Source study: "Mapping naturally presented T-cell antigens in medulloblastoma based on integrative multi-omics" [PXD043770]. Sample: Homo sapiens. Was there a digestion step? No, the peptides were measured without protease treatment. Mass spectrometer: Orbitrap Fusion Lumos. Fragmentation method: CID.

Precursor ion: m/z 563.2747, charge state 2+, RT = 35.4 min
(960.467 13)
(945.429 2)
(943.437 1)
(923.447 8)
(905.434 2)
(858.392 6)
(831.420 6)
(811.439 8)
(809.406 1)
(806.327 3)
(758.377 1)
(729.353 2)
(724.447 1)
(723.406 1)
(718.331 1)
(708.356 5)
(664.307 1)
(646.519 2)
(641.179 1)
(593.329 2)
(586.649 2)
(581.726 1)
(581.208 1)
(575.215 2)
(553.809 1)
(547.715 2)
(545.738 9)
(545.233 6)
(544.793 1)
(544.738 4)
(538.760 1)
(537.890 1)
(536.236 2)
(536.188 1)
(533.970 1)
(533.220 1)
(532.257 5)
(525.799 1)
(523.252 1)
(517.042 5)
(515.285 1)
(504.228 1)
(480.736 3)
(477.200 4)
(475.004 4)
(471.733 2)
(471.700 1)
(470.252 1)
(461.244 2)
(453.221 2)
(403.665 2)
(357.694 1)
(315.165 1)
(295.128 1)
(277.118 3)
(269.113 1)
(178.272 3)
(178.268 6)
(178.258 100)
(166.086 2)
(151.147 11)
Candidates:
1) TTNTDGKIEF (prob. 0.99)
Chemical formula: C48H76N12O19
Precursor mass error: -0.1 ppm
Matched intensity: 20%
Species: Homo sapiens
Measured neutral mass: 1124.535 Da
Residues whose order the peaks leave open: G6-K7
Ions assigned:
- y1 +F, 166.086
- y2 +E, 295.128
- y5 +GKI, 593.329
- y6 +D, 708.356
- y7 +T, 809.406
- y8 +N, 923.447
- b5, 533.220
- b7 +GK, 718.331
- b8 +I, 831.420
- b9 +E, 960.467
- b9++, 480.736
- y2-H2O, 277.118
- y8-H2O, 905.434
- y8-H2O++, 453.221
- b9-NH3, 943.437
- b9-H2O++, 471.733